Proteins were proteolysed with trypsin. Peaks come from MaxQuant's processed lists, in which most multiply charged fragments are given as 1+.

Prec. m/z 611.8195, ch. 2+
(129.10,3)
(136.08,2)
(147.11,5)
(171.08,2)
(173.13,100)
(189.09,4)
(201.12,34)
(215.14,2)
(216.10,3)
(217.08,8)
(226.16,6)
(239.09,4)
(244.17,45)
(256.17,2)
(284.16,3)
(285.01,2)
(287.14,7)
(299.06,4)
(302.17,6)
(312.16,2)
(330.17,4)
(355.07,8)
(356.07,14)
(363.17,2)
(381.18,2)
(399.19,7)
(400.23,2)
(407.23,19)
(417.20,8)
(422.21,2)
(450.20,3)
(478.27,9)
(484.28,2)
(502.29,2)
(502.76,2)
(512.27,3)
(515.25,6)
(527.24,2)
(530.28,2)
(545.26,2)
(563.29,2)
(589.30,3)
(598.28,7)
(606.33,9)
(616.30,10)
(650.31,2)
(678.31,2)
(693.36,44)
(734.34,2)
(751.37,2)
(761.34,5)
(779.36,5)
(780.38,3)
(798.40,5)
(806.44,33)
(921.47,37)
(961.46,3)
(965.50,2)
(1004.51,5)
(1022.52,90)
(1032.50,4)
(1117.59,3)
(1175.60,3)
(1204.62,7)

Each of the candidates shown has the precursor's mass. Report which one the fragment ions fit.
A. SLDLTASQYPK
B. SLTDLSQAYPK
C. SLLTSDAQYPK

B. Per candidate, the matched b and y ions number 7 for A, 13 for B and 7 for C.

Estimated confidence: 0.99
Marked peaks: y1-H2O 129.10, Y immonium 136.08, y1 147.11, a2 173.13, internal-TD-CO 189.09, b2 201.12, internal-LT 215.14, internal-SQ 216.10, internal-TD 217.08, y2-H2O 226.16, y2 244.17, b3-H2O 284.16, internal-SQA 287.14, b3 302.17, internal-LTD-H2O 312.16, internal-LTD 330.17, internal-QAY 363.17, b4-H2O 399.19, y3 407.23, b4 417.20, internal-SQAY 450.20, y4 478.27, a5 502.29, y9-H2O++ 502.76, b5-H2O 512.27, b5 530.28, y5-NH3 589.30, y5 606.33, y6 693.36, b8-H2O 798.40, y7 806.44, y8 921.47, b9-H2O 961.46, y9-H2O 1004.51, y9 1022.52, y10-H2O 1117.59